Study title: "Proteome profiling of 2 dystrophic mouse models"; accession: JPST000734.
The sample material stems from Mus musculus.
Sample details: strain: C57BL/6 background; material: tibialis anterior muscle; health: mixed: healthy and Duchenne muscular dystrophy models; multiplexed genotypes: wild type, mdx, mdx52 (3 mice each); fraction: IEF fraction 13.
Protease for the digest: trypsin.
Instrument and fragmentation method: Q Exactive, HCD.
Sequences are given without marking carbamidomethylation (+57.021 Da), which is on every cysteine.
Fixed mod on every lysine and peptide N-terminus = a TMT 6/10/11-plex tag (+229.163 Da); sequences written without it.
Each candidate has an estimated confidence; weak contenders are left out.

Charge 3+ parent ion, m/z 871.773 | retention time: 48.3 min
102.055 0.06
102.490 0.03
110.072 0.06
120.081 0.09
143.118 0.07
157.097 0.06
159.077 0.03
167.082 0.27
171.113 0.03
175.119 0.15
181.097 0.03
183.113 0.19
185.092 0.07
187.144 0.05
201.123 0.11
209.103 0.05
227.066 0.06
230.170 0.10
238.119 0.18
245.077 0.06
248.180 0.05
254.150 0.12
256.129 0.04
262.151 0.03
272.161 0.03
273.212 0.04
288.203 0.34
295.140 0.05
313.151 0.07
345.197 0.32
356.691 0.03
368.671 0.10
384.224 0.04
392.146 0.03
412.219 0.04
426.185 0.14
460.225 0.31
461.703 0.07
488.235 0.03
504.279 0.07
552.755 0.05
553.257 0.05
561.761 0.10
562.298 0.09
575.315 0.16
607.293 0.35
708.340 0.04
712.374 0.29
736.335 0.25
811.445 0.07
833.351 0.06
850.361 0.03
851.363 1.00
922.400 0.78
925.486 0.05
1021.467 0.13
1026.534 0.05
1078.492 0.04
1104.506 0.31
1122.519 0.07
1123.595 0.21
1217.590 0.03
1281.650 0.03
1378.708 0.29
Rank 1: N[+0.9840]DFEDAVTIPSAPTNVHASEIR, probability 99%
Mods: deamidation on N1
Formula: C110[13C]4H178N29[15N]O40
From protein: Myomesin-3 (Myom3, A2ABU4)
Residues: 493-514
Residues whose order the peaks leave open: S11-A12, S19-E20
Peak labels: 102.055 [imm(E)]; 110.072 [imm(H)]; 120.081 [imm(F)]; 143.118 [int. AV-CO]; 157.097 [int. PS-CO]; 159.077 [int. SA]; 167.082 [int. PS-H2O]; 171.113 [int. AV]; 175.119 [y(1)]; 183.113 [int. VT-H2O]; 185.092 [int. PS]; 201.123 [int. VT]; 209.103 [int. HA]; 227.066 [int. ED-H2O]; 230.170 [intact tag]; 238.119 [int. PSA-H2O]; 245.077 [int. ED]; 254.150 [int. AVT-H2O]; 256.129 [int. PSA]; 272.161 [int. AVT]; 288.203 [y(2)]; 295.140 [int. PTN-H2O]; 313.151 [int. PTN]; 345.197 [b(1)]; 356.691 [y(6)^2]; 392.146 [int. DFE]; 412.219 [int. PTNV]; 460.225 [b(2)]; 504.279 [y(4)]; 562.298 [y(10)^2]; 575.315 [y(5)]; 607.293 [b(3)]; 708.340 [a(4)]; 712.374 [y(6)]; 736.335 [b(4)]; 811.445 [y(7)]; 833.351 [b(5)-H2O]; 851.363 [b(5)]; 922.400 [b(6)]; 925.486 [y(8)]; 1021.467 [b(7)]; 1026.534 [y(9)]; 1104.506 [b(8)-H2O]; 1122.519 [b(8)]; 1123.595 [y(10)]; 1217.590 [b(9)-H2O]; 1281.650 [y(12)]; 1378.708 [y(13)]